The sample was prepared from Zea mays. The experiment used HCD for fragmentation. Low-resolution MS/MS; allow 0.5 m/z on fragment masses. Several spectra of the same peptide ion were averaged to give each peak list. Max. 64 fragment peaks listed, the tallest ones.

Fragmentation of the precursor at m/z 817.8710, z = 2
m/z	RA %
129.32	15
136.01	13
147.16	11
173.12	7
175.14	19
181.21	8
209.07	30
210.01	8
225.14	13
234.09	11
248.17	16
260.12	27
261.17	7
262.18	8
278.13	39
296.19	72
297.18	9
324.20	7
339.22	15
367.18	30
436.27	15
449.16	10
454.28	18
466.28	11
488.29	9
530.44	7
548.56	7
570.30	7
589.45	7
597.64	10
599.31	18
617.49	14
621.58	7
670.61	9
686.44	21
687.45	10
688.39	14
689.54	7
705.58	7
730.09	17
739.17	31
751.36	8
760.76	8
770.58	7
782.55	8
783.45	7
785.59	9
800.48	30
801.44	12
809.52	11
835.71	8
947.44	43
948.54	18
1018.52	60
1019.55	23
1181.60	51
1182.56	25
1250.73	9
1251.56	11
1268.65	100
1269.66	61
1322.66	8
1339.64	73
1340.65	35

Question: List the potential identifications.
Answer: ASHASYAFNGYYQR (almost certain, 99%)

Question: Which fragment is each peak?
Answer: immonium Y 136.01; y1 175.14; b3-H2O 278.13; b3 296.19; a4 339.22; b4 367.18; b5-H2O 436.27; b5 454.28; y3 466.28; a6 589.45; b6-H2O 599.31; b6 617.49; y11++ 670.61; y5 686.44; y5 iso1 687.45; b7 688.39; b7 iso1 689.54; y12++ 739.17; y6 800.48; y6 iso1 801.44; y7 947.44; y7 iso1 948.54; y8 1018.52; y8 iso1 1019.55; y9 1181.60; y9 iso1 1182.56; y10-NH3 1251.56; y10 1268.65; y10 iso1 1269.66; y11-NH3 1322.66; y11 1339.64; y11 iso1 1340.65

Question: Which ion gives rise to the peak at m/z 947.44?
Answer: The signal at m/z 947.44 corresponds to y7, namely the last 7 residues (FNGYYQR), charge 1+.